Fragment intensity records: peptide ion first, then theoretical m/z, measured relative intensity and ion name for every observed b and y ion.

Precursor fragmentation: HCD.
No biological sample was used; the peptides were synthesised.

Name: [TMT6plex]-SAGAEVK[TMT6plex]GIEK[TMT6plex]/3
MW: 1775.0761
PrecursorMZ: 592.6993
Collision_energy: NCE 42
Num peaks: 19
317.202 55 b1
376.276 100 y1
388.239 35 b2
445.261 24 b3
505.318 47 y2
516.298 35 b4
516.845 19 y5++
551.337 30 b7++
566.379 29 y6++
579.848 30 b8++
630.900 10 y7++
636.390 18 b9++
645.341 76 b5
666.419 10 y8++
675.424 76 y4
694.929 21 y9++
700.911 23 b10++
730.448 22 y10++
744.409 29 b6

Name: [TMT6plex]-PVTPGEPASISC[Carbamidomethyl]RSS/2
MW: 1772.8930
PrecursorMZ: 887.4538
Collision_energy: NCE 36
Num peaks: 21
327.223 3 b1
349.183 4 y3
426.291 89 b2
509.214 4 y4
527.339 100 b3
596.246 7 y5
681.413 7 b5
709.330 5 y6
791.416 18 b13++
796.362 5 y7
810.456 56 b6
834.932 9 b14++
964.452 66 y9
978.546 8 b8
1065.578 9 b9
1093.494 3 y10
1150.516 4 y11
1178.662 6 b10
1247.568 69 y12
1348.616 21 y13
1447.685 6 y14

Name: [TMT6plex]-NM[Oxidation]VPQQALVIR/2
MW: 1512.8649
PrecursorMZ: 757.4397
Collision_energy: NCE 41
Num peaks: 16
175.119 42 y1
288.203 8 y2
344.213 53 b1
387.271 5 y3
491.249 23 b2
500.355 6 y4
512.319 2 y9++
571.393 10 y5
590.317 32 b3
699.451 7 y6
815.428 9 b5
827.510 5 y7
924.562 100 y8
943.487 3 b6
1014.524 5 b7
1023.631 24 y9

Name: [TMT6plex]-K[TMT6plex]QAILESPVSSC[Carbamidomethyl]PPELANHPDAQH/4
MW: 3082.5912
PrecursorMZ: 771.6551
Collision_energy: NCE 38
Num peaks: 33
156.077 34 y1
284.130 4 y5++
355.172 6 y3
358.247 4 b2++
393.766 17 b3++
450.308 32 b4++
470.199 3 y4
506.850 28 b5++
566.263 1 y10++
567.252 28 y5
571.371 62 b6++
587.428 4 b1
614.789 4 y11++
614.887 100 b7++
663.315 11 y12++
663.413 7 b8++
704.311 4 y6
712.948 27 b9++
715.487 3 b2
756.464 9 b10++
786.524 6 b3
799.980 3 b11++
818.354 3 y7
879.995 1 b12++
889.391 3 y8
899.608 7 b4
1002.475 3 y9
1012.692 5 b5
1131.518 2 y10
1141.734 7 b6
1228.571 4 y11
1228.767 4 b7
1325.623 5 y12

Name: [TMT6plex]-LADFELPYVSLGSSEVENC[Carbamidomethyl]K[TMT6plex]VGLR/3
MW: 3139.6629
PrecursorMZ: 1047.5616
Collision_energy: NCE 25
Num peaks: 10
343.254 17 b1
529.318 100 b3
538.316 33 y7++
652.371 17 y9++
805.429 33 b5
918.513 83 b6
1015.566 33 b7
1112.086 67 y18++
1306.683 67 y21++
1399.715 33 y23++

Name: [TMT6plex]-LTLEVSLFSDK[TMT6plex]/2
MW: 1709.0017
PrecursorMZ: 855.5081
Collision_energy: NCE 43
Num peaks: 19
343.254 85 b1
376.276 82 y1
444.302 82 b2
491.303 12 y2
557.386 42 b3
578.335 22 y3
686.429 100 b4
725.403 17 y4
785.497 27 b5
838.487 6 y5
872.529 25 b6
925.519 12 y6
985.613 4 b7
1024.588 5 y7
1132.682 1 b8
1153.630 2 y8
1266.714 1 y9
1334.740 1 b10
1367.762 1 y10

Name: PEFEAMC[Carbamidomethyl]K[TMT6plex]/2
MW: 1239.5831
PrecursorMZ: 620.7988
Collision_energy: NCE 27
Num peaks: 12
227.103 100 b2
374.171 41 b3
376.276 54 y1
503.214 27 b4
507.751 8 y6++
536.306 89 y2
574.251 37 b5
667.347 79 y3
705.291 12 b6
738.384 81 y4
867.427 35 y5
1014.495 54 y6

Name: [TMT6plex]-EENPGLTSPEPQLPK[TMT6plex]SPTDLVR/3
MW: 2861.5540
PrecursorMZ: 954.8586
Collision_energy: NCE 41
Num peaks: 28
175.119 39 y1
274.187 5 y2
359.213 35 b1
387.271 63 y3
488.255 50 b2
502.298 5 y4
572.848 1 y8++
602.298 100 b3
621.374 22 y9++
677.916 7 y10++
699.351 10 b4
700.399 18 y6
741.946 1 y11++
756.373 62 b5
787.431 12 y7
790.472 18 y12++
869.457 27 b6
903.520 2 y14++
970.504 13 b7
997.560 2 y16++
1057.536 10 b8
1144.689 3 y8
1241.741 31 y9
1283.632 5 b10
1354.826 5 y10
1482.884 1 y11
1579.937 9 y12
1806.032 2 y14

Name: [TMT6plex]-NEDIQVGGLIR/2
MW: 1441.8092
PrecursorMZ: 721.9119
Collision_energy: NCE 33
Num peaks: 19
175.119 60 y1
288.203 3 y2
344.213 20 b1
458.309 5 y4
473.256 21 b2
515.330 13 y5
588.283 100 b3
614.398 10 y6
701.367 25 b4
742.457 17 y7
829.425 39 b5
855.541 81 y8
928.494 16 b6
970.568 18 y9
985.515 8 b7
1042.537 23 b8
1099.611 10 y10
1155.621 16 b9
1268.705 7 b10

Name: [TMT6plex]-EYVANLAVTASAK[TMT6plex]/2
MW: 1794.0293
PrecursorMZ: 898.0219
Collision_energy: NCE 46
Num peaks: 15
359.213 100 b1
376.276 23 y1
447.313 10 y2
522.276 61 b2
534.345 11 y3
605.382 6 y4
621.345 30 b3
692.382 21 b4
706.430 6 y5
805.498 2 y6
806.425 24 b5
876.535 2 y7
919.509 7 b6
990.546 5 b7
1089.614 1 b8